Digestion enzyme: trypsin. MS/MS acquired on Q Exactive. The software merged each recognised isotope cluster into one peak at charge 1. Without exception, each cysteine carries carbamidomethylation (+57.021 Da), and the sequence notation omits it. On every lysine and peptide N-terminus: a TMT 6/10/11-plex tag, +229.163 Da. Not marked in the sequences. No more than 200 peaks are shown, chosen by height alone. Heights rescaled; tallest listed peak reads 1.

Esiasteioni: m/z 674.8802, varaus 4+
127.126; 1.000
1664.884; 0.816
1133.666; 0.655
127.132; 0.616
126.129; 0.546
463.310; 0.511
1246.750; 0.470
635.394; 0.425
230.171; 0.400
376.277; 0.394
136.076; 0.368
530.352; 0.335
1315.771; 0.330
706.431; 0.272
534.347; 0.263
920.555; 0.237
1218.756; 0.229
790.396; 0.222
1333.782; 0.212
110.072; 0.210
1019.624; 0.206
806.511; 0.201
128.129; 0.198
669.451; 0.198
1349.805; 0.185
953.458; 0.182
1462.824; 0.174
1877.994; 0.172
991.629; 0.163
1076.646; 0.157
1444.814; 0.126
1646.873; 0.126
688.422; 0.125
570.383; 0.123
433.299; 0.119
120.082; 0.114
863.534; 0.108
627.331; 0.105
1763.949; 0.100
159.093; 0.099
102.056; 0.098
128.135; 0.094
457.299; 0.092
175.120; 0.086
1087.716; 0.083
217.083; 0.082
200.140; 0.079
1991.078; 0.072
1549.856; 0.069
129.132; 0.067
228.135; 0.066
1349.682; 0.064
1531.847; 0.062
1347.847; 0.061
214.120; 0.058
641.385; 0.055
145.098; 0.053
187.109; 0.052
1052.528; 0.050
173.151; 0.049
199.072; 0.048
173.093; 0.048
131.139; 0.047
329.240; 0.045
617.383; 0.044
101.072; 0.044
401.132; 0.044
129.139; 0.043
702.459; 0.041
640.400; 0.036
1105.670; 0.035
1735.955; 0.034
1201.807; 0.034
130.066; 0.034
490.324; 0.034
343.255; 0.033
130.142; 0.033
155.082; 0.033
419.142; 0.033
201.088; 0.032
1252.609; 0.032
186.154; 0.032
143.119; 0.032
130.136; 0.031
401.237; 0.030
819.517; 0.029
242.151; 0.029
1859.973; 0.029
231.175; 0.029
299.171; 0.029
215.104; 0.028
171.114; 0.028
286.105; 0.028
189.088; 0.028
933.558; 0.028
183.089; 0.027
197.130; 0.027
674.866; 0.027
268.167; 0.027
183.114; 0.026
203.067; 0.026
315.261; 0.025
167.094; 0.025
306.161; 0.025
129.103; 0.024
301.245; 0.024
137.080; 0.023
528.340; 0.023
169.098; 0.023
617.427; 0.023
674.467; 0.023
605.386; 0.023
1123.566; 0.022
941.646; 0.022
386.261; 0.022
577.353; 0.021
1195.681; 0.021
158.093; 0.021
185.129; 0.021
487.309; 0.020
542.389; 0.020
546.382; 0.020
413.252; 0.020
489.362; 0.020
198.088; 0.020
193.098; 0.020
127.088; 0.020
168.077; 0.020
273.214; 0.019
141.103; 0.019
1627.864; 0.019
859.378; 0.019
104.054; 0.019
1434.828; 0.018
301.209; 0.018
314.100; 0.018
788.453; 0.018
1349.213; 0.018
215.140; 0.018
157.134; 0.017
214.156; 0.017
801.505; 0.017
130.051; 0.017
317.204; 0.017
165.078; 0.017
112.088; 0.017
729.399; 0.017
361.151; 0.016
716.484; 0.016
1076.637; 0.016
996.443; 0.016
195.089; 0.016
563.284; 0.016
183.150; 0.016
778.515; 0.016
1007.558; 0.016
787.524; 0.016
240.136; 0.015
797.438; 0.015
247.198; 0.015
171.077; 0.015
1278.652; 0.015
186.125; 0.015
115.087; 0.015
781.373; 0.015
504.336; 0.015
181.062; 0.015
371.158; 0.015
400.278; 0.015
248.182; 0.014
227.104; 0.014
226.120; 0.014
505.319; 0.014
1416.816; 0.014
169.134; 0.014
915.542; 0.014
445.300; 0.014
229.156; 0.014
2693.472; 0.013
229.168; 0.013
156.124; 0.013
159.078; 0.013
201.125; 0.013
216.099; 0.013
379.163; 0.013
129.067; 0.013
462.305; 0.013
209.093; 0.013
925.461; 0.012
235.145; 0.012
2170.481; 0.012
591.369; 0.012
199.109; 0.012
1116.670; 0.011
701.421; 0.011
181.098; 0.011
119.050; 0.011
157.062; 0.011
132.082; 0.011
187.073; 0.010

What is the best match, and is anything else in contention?
VQIVHGGVGGISESDVNLATASK
Estimated probability: 99%

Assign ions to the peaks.
101.072 -> immonium Q | 102.056 -> immonium E | 110.072 -> immonium H | 126.129 -> reporter ion | 127.126 -> reporter ion | 127.132 -> reporter ion | 128.129 -> reporter ion | 128.135 -> reporter ion | 129.132 -> reporter ion | 129.139 -> reporter ion | 130.136 -> reporter ion | 130.142 -> reporter ion | 131.139 -> reporter ion | 143.119 -> GI-CO internal | 145.098 -> AT-CO internal | 155.082 -> AT-H2O internal | 157.134 -> LA-CO internal | 159.078 -> AS internal | 167.094 -> HG-CO internal | 171.114 -> GI internal | 173.093 -> AT internal | 183.114 -> IS-H2O internal | 185.129 -> LA internal | 186.125 -> VN-CO internal | 187.109 -> DV-CO internal | 189.088 -> SE-CO internal | 195.089 -> HG internal | 199.072 -> SE-H2O internal | 200.140 -> NL-CO internal | 201.125 -> IS internal | 203.067 -> SD internal | 214.120 -> VN internal | 214.156 -> QI-CO internal | 215.104 -> DV internal | 217.083 -> SE internal | 228.135 -> NL internal | 230.171 -> tag ion | 231.175 -> tag ion isotope | 242.151 -> QI internal | 299.171 -> NLA internal | 301.245 -> a1 | 329.240 -> b1 | 376.277 -> y1 | 419.142 -> SESD internal | 445.300 -> y2-H2O | 457.299 -> b2 | 463.310 -> y2 | 534.347 -> y3 | 542.389 -> a3 | 570.383 -> b3 | 617.383 -> y4-H2O | 635.394 -> y4 | 669.451 -> b4 | 688.422 -> y5-H2O | 706.431 -> y5 | 778.515 -> a5 | 801.505 -> y6-H2O | 806.511 -> b5 | 819.517 -> y6 | 863.534 -> b6 | 915.542 -> y7-H2O | 920.555 -> b7 | 933.558 -> y7 | 991.629 -> a8 | 1019.624 -> b8 | 1076.646 -> b9 | 1105.670 -> a10 | 1133.666 -> b10 | 1218.756 -> a11 | 1246.750 -> b11 | 1315.771 -> b12-H2O | 1333.782 -> b12 | 1434.828 -> a13 | 1444.814 -> b13-H2O | 1462.824 -> b13 | 1531.847 -> b14-H2O | 1549.856 -> b14 | 1646.873 -> b15-H2O | 1664.884 -> b15 | 1735.955 -> a16 | 1763.949 -> b16 | 1859.973 -> b17-H2O | 1877.994 -> b17 | 1991.078 -> b18

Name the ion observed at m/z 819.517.
It is y6 at m/z 819.517: the last 6 residues (LATASK), charge 1+.